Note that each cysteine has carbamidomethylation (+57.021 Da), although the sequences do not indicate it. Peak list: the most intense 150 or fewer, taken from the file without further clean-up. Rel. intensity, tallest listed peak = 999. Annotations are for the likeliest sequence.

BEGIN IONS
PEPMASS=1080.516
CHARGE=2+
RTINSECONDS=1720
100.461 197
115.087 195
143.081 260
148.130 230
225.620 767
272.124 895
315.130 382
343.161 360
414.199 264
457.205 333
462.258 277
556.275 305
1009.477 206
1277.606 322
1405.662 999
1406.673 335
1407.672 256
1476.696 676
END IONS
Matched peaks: 462.258 is y(4), 1277.606 is y(11), 1405.662 is y(13), 1476.696 is y(14), 1009.477 is y(19)(2+), 143.081 is b(1), 272.124 is b(2), 343.161 is b(3), 457.205 is b(4), 556.275 is b(5), 115.087 is a(1), 315.130 is internal EAN, 414.199 is internal EANV, 1406.673 is y(13) isotope, 1407.672 is y(13) 2nd isotope
Best match: [Carbamyl]-VEANVQAGAGEGKWEESEVK
Confidence: 0.40
Alternative assignments: none of these 0.60
Neutral mass: 2159.017 Da

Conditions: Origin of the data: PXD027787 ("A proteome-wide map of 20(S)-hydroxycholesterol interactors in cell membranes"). Organism: Mus musculus. The sample: strain: NIH3T3; material: cell lysate; extract: biotinylated 20(S)-hydroxycholesterol probe pulldown. Protein digestion was performed with trypsin. The fragments were produced by HCD.